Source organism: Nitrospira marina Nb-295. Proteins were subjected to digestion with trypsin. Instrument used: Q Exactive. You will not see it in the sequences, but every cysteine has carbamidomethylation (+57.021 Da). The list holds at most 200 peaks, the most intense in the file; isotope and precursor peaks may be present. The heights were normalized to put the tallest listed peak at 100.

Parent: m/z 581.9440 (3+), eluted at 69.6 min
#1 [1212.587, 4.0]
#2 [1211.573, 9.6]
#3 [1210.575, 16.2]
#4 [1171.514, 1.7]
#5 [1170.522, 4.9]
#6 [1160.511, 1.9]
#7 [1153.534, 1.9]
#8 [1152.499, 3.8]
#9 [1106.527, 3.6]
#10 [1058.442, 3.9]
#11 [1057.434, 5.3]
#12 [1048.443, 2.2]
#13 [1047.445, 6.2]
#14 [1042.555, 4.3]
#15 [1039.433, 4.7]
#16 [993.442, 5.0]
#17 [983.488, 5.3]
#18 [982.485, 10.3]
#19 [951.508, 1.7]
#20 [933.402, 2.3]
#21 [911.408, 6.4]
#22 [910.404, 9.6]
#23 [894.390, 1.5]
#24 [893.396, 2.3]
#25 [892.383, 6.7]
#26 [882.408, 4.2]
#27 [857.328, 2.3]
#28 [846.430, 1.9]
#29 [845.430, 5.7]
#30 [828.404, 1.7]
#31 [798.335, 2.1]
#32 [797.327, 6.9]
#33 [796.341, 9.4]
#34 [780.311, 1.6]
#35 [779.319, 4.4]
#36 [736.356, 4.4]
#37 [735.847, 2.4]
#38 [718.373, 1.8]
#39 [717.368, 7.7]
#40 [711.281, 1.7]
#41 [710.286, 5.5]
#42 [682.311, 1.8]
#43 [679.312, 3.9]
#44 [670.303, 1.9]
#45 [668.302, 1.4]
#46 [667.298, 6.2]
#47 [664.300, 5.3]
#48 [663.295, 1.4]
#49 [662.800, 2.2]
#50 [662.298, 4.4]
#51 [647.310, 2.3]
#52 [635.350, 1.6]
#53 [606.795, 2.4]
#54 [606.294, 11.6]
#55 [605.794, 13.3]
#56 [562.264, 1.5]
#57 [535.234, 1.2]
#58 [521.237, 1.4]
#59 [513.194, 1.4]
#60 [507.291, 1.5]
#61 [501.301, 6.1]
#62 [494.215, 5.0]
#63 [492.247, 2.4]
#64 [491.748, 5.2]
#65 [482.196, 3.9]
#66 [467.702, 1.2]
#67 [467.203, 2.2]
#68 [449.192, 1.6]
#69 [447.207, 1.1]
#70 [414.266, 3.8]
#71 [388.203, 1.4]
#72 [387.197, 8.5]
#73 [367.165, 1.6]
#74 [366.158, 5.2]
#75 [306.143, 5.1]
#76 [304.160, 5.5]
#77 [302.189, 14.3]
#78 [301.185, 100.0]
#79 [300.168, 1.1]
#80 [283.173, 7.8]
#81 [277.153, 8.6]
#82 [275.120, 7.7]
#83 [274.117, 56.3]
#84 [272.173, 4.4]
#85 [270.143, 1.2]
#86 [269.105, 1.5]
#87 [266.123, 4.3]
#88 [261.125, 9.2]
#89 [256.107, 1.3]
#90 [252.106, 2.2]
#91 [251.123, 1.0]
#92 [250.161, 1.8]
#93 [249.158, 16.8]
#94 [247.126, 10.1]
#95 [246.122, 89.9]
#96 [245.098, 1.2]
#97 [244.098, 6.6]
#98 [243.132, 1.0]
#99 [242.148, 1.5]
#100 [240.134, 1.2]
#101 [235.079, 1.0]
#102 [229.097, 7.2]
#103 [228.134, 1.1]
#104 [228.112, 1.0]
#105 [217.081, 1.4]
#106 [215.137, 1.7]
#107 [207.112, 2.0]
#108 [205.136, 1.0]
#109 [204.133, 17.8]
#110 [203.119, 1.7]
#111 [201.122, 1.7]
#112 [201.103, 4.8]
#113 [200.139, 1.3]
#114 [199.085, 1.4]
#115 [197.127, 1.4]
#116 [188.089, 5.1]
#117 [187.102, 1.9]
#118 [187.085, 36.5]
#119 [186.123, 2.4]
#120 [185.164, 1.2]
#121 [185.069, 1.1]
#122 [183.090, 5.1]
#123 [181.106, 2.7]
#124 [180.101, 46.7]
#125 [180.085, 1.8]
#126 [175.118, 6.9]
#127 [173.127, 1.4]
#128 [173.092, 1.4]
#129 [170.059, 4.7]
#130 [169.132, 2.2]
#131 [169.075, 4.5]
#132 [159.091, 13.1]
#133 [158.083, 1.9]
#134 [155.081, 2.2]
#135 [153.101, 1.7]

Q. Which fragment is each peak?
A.
  155.081 PG internal
  159.091 imm W
  173.127 SL-CO internal
  186.123 y2-H2O+
  201.122 SL internal
  204.133 y2+
  205.136 y2+ isotope
  217.081 TD internal
  242.148 y5-H2O++
  246.122 a2+
  247.126 a2+ isotope
  256.107 b2-H2O+
  261.125 LM[Oxidation] internal
  266.123 HQ internal
  269.105 MH internal
  272.173 WL-CO internal
  274.117 b2+
  275.120 b2+ isotope
  283.173 y3-H2O+
  300.168 WL internal
  301.185 y3+
  302.189 y3+ isotope
  366.158 PMH internal
  387.197 b3+
  388.203 b3+ isotope
  414.266 y4+
  482.196 HQTD internal
  491.748 y9++
  492.247 y9++ isotope
  494.215 PMHQ internal
  501.301 y5+
  513.194 M[Oxidation]PMH internal
  605.794 y11++
  606.294 y11++ isotope
  606.795 y11++ 2nd isotope
  647.310 y12-CH4SO++
  670.303 y12-H2O++
  679.312 y12++
  710.286 PMHQTD internal
  717.368 y7+
  718.373 y7+ isotope
  735.847 y13++
  828.404 y8-NH3+
  845.430 y8+
  846.430 y8+ isotope
  982.485 y9+
  983.488 y9+ isotope
  1210.575 y11+
  1211.573 y11+ isotope
  1212.587 y11+ 2nd isotope

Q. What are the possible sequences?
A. SWLM[Oxidation]PMHQTDSLPGK (prob. 0.99)

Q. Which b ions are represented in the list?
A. b2 and b3.

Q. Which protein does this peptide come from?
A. Putative Nitrite oxidoreductase, alpha subunit (NITMOv2_4033, A0A0K2GIJ5, Nitrospira moscoviensis), residues 1059 to 1073 (not unique: other genes encoding it, 2).